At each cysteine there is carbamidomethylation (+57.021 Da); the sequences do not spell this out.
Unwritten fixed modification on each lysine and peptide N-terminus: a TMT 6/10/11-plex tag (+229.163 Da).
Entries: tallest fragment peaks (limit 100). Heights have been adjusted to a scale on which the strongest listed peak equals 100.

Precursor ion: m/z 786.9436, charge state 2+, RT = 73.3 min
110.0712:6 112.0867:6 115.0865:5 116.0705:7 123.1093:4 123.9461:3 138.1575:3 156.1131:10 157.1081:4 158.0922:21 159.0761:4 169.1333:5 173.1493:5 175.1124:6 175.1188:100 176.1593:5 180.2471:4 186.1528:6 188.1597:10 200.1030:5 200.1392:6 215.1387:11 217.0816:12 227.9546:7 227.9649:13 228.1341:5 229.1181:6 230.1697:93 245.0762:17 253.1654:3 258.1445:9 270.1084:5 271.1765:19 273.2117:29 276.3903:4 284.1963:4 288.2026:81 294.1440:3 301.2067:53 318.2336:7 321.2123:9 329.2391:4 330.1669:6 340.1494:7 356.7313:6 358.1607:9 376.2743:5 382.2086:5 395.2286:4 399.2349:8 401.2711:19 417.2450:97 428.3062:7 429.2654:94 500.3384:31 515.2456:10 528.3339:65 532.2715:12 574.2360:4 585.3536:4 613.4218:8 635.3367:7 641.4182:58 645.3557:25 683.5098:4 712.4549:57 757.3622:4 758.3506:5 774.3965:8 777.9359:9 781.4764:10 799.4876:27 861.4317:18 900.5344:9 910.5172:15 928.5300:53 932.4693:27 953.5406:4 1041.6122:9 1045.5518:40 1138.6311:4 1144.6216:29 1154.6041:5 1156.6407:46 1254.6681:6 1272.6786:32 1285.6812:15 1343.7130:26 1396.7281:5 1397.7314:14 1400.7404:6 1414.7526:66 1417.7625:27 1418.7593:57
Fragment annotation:
m/z 175.12: y1
m/z 288.20: y2
m/z 417.25: y3
m/z 532.27: y4
m/z 645.36: y5
m/z 774.40: y6
m/z 861.43: y7
m/z 932.47: y8
m/z 1045.55: y9
m/z 1144.62: y10
m/z 1272.68: y11
m/z 301.21: b1
m/z 429.27: b2
m/z 528.33: b3
m/z 641.42: b4
m/z 712.45: b5
m/z 799.49: b6
m/z 928.53: b7
m/z 1041.61: b8
m/z 1156.64: b9
m/z 1285.68: b10
m/z 157.11: y1-18
m/z 158.09: y1-17
m/z 271.18: y2-17
m/z 399.23: y3-18
m/z 515.25: y4-17
m/z 1254.67: y11-18
m/z 781.48: b6-18
m/z 910.52: b7-18
m/z 1138.63: b9-18
m/z 273.21: a1
m/z 401.27: a2
m/z 500.34: a3
m/z 613.42: a4
m/z 900.53: a7
m/z 777.94: p-18^2
m/z 159.08: int(AS)
m/z 200.14: int(QV-28)
m/z 217.08: int(SE)
m/z 228.13: int(QV)
m/z 229.12: int(ID)
m/z 245.08: int(DE)
m/z 284.20: int(VLA)
m/z 330.17: int(SEI)
m/z 340.15: int(EID-18)
m/z 358.16: int(EID)
m/z 112.09: imm. R-17
m/z 230.17: tag ion
First choice: AQVLASEIDELR, probability 99%
Calculated mass: 1571.8722 Da | Precursor error: +0.3 ppm | Backbone bonds with an ion: 11 of 11 | Protein: non-specific serine/threonine protein kinase (sti, M9PI41) | Residues: 1114-1125 | Neutral mass: 1571.873 Da | Stretches of unproven order: none

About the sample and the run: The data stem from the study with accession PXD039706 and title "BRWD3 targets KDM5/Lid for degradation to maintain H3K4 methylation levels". Sample species: Drosophila melanogaster. The sample: material: embryos; time: 18-24 h after egg laying; extract: anti-HA immunoprecipitation; mixed conditions: BRWD3-HA IP and Oregon-R control IP, 3 replicates each. The proteins were cleaved with trypsin. Instrument used: Orbitrap Fusion. Fragmentation used: HCD.